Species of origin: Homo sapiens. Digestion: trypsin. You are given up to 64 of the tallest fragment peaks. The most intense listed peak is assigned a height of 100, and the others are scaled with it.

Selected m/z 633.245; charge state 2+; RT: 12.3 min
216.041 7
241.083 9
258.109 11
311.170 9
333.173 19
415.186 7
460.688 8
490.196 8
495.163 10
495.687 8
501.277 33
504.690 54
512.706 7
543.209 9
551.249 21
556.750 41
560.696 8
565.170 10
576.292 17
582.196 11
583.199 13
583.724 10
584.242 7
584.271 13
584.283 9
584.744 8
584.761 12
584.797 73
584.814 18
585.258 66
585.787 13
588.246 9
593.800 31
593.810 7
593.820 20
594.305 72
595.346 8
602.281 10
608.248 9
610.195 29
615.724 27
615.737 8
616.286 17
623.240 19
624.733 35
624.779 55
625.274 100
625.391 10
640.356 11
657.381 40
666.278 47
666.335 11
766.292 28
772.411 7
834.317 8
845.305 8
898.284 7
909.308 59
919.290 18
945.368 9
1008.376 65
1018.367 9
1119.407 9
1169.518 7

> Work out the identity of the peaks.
{"551.249": "y5", "666.278": "y6 +D", "909.308": "y7 +Y[+79.9663]", "1008.376": "y8 +V", "504.690": "y8²⁺", "258.109": "b2 +EQ", "602.281": "y6-CH4SO", "845.305": "y7-CH4SO", "495.687": "y8-H2O²⁺", "1119.407": "y9-NH3", "241.083": "b2-NH3", "582.196": "b4-H2O", "624.733": "precursor-NH3²⁺", "216.041": "imm. Y(ph)"}

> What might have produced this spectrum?
EQVY[+79.9663]DAM[+15.9949]GEK (confidence 99%)

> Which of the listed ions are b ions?
b2.

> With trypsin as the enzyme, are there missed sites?
Missed cleavages: none.

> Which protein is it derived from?
Nuclear autoantigenic sperm protein (NASP, P49321), residues 145 to 154.